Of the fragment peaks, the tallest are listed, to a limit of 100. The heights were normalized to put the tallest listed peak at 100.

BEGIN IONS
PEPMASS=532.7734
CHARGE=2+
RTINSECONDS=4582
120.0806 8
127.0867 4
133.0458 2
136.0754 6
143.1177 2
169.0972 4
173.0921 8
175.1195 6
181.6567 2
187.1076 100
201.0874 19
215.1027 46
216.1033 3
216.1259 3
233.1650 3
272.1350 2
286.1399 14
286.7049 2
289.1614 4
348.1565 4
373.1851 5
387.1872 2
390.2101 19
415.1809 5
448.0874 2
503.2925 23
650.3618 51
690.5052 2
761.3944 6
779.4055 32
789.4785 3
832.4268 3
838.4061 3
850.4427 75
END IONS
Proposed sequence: DVAEFITNR, probability 0.99
Modified residues: none
Matched intensity: 92%
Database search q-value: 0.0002
Precursor neutral mass: 1063.532 Da
Order not fixed by the main ion series: D1-V2
Fragment ions:
mz,ion
120.0806,immonium F
173.0921,internal-AE-CO
175.1195,y_1
187.1076,a_2
201.0874,internal-AE
215.1027,b_2
272.1350,y_2-NH3
286.1399,b_3
289.1614,y_2
348.1565,internal-AEF
373.1851,y_3-NH3
387.1872,a_4
390.2101,y_3
415.1809,b_4
503.2925,y_4
650.3618,y_5
761.3944,y_6-H2O
779.4055,y_6
832.4268,y_7-H2O
850.4427,y_7

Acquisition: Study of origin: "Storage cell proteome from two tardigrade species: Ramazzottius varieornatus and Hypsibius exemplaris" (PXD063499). The study covers Ramazzottius varieornatus and Hypsibius exemplaris. Recorded for this sample: material: storage cells; treatment: starved 48 h. enzyme=trypsin. Acquired on Orbitrap Exploris 480 with HCD.